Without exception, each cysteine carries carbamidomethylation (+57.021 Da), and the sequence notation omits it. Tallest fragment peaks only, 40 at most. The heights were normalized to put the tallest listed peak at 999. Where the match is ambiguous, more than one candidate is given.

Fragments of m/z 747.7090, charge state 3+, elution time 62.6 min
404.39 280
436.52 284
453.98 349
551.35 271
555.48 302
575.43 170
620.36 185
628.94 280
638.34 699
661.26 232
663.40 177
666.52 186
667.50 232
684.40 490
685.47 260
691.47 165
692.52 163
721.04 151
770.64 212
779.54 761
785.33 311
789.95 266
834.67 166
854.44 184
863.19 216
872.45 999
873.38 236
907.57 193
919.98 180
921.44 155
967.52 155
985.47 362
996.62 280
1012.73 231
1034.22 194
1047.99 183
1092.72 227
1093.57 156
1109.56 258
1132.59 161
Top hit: LLSQNQPSQIFLSM[+15.9949]SDNFR
ID confidence: 0.99
Mods: oxidation on M14; Mass error: +7.0 ppm; Bond coverage: 9 of 18; Observed mass: 2240.105 Da; Stretches of unproven order: L1-Q6, P7-Q9, D16-F18
Ion assignments:
551.35  y4
555.48  b10++
628.94  b11++
638.34  y5
684.40  b6
779.54  y13++
785.33  y6
854.44  y7-H2O
872.45  y7
873.38  y7 M+1
967.52  y8-H2O
985.47  y8
996.62  b9
1034.22  b18++
1109.56  b10
1132.59  y9

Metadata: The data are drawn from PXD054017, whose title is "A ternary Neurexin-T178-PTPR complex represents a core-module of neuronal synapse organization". Species in the dataset: Mus musculus and Rattus norvegicus. Experimental condition: material: brain membrane fraction; treatment: affinity purification with anti-NRX1-3; method: Orbitrap Elite, CID top10. Digestion: trypsin. Fragmented by CID. Fragments were measured at unit resolution, so match them within 0.5 m/z.